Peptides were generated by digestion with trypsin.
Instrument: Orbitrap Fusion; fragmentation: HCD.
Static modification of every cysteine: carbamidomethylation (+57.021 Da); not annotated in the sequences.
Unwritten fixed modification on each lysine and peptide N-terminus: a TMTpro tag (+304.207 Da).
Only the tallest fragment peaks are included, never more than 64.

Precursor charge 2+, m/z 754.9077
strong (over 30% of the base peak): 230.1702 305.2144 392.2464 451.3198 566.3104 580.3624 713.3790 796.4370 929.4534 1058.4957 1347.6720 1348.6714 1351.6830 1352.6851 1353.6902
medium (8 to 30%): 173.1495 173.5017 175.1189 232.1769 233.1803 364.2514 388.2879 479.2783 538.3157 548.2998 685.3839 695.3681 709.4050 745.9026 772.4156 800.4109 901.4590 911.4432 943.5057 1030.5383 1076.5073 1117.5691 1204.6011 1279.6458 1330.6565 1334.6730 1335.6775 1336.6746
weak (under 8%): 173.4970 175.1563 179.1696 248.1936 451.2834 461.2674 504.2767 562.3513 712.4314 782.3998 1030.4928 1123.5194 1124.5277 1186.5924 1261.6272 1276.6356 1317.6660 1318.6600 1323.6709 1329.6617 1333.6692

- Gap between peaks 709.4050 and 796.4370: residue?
  They sit 87.0320 apart, and that matches serine (S) (residue mass 87.0320).

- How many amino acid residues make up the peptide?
  Peptide length = 8 residues.

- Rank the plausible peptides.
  {"SSSFSEEK": 0.99}

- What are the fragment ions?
  451.3198: y1 | 305.2144: whole tag | 392.2464: b1 | 580.3624: y2 | 929.4534: b6 | 1058.4957: b7 | 796.4370: y4 | 566.3104: b3 | 713.3790: b4 | 800.4109: b5 | 709.4050: y3 | 685.3839: a4 | 479.2783: b2 | 1117.5691: y7 | 943.5057: y5 | 911.4432: b6-18 | 548.2998: b3-18 | 538.3157: a3 | 364.2514: a1 | 745.9026: parent-18(2+) | 772.4156: a5 | 1030.5383: y6 | 901.4590: a6 | 695.3681: b4-18 | 461.2674: b2-18 | 451.2834: a2 | 562.3513: y2-18 | 782.3998: b5-18

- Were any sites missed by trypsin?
  It has none.

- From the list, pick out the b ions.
  b1, b2, b3, b4, b5, b6 and b7.